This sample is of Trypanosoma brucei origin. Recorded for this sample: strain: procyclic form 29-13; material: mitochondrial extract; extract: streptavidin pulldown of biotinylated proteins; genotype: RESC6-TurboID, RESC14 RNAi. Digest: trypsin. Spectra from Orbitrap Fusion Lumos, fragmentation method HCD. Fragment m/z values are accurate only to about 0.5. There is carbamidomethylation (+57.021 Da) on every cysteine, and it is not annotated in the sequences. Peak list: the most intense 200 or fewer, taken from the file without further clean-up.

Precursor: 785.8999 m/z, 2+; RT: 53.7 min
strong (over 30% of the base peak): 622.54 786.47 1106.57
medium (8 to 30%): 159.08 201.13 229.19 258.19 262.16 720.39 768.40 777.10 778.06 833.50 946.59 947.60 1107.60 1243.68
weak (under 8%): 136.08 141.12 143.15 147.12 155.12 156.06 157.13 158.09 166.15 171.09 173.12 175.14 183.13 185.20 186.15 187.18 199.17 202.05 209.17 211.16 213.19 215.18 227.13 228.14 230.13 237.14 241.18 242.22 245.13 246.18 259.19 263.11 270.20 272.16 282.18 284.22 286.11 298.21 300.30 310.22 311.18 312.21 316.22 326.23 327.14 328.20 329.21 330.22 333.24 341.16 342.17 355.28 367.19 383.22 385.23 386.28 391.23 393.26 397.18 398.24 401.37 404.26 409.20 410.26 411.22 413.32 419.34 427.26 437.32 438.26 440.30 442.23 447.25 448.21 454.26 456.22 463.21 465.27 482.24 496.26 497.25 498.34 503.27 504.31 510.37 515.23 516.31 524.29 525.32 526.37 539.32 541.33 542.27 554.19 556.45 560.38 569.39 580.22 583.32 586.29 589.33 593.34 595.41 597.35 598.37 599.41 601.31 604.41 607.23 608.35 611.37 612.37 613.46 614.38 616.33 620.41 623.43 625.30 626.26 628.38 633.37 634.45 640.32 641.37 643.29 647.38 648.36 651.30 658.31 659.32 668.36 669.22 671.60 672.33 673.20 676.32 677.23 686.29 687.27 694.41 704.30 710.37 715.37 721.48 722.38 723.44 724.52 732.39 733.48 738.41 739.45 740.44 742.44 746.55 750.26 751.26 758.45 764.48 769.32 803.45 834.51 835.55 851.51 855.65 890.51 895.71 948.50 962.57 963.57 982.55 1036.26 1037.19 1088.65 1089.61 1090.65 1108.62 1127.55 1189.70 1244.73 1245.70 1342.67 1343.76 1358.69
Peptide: EVVHCILSEIESR [0.99]
Formula: C66H111N19O23S; Calculated mass: 1569.7821 Da; Precursor mass error: +2.0 ppm; Matched intensity: 34%; Backbone bonds with an ion: 11 of 12; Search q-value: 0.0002; Source protein: Uncharacterized protein (Tb08.5H5.720, Q57UI2); Taxon: Trypanosoma brucei
Fragment assignments: 622.54 [y10(2+)], 1106.57 [y9], 833.50 [y7], 1107.60 [y9 13C], 946.59 [y8], 777.10 [p-H2O(2+)], 720.39 [y6], 1243.68 [y10], 262.16 [y2], 229.19 [b2], 947.60 [y8 13C], 201.13 [a2], 834.51 [y7 13C], 1244.73 [y10 13C], 633.37 [y5], 175.14 [y1], 465.27 [b4], 625.30 [b5], 437.32 [a4], 328.20 [b3], 504.31 [y4], 738.41 [b6], 597.35 [a5], 211.16 [b2-H2O], 634.45 [y5 13C], 607.23 [b5-H2O], 447.25 [b4-H2O], 626.26 [b5 13C], 391.23 [y3], 851.51 [b7], 616.33 [y5-NH3], 1343.76 [y11 13C], 1342.67 [y11], 310.22 [b3-H2O], 158.09 [y1-NH3], 245.13 [y2-NH3], 300.30 [a3]